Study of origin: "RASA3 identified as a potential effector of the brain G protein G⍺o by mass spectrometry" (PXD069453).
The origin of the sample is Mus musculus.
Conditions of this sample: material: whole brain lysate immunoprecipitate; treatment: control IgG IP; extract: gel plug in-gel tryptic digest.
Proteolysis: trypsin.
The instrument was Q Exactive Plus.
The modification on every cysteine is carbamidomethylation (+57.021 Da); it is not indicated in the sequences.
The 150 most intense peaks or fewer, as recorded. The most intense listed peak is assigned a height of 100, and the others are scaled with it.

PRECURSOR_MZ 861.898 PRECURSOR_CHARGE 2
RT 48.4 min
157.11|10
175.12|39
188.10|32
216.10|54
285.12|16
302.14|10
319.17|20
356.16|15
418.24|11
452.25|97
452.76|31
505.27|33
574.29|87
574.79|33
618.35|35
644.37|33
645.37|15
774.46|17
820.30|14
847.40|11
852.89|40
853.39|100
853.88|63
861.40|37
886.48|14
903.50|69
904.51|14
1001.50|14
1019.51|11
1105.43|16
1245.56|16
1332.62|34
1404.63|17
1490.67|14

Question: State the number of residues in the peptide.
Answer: A total of 16 residues.

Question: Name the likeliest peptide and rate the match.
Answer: NTSASDEDERLSVGSR, probability 0.99

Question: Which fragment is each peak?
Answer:
y1: 175.12
y3: 319.17
y4: 418.24
y5: 505.27
y6: 618.35
y7: 774.46
y8: 903.50
y8²⁺: 452.25
y10²⁺: 574.29
b2: 216.10
b8: 820.30
b10: 1105.43
b13: 1404.63
y1-H2O: 157.11
y3-NH3: 302.14
y8-NH3: 886.48
y9-NH3: 1001.50
y11-NH3: 1245.56
y12-NH3: 1332.62
y14-NH3: 1490.67
b3-H2O: 285.12
b4-H2O: 356.16
a2: 188.10
p-H2O²⁺: 852.89
p-NH3²⁺: 853.39
y8²⁺+i: 452.76
y10²⁺+i: 574.79
y8+i: 904.51